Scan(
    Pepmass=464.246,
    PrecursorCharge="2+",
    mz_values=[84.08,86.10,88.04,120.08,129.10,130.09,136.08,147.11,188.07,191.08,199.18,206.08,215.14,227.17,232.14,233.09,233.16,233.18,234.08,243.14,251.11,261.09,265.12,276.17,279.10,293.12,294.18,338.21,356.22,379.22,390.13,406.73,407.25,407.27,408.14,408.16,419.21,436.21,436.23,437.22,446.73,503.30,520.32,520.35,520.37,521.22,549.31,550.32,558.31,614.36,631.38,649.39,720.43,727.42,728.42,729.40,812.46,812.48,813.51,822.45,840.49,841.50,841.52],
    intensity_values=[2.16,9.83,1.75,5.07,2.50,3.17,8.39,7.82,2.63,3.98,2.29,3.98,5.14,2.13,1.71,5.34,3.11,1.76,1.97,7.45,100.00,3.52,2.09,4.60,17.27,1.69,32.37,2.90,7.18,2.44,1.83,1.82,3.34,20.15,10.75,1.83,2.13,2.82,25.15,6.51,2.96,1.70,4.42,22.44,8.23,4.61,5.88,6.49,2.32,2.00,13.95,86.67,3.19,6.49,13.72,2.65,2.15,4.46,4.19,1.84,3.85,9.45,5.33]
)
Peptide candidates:
  DYEILFK | firm
Modifications: none
Elemental formula: C45H66N8O13
Backbone bonds with an ion: 6 of 6
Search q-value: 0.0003
Assigned peaks:
- 147.11: y_1 +K
- 294.18: y_2 +F
- 407.27: y_3 +L
- 520.35: y_4 +I
- 649.39: y_5 +E
- 812.46: y_6 +Y
- 406.73: y_6++
- 279.10: b_2 +DY
- 408.14: b_3 +E
- 521.22: b_4 +I
- 129.10: y_1-H2O
- 130.09: y_1-NH3
- 631.38: y_5-H2O
- 261.09: b_2-H2O
- 390.13: b_3-H2O
- 251.11: a_2
- 215.14: internal-EI-CO
- 243.14: internal-EI
- 356.22: internal-EIL
- 84.08: K-NH3 immonium
- 86.10: L/I immonium
- 120.08: F immonium
- 136.08: Y immonium

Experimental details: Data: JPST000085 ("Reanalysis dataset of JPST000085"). The sample derives from Homo sapiens. The sample: strain: 585A1 induced pluripotent stem cell line; material: cells. The peptides result from digestion with trypsin. Data acquired on TripleTOF 5600.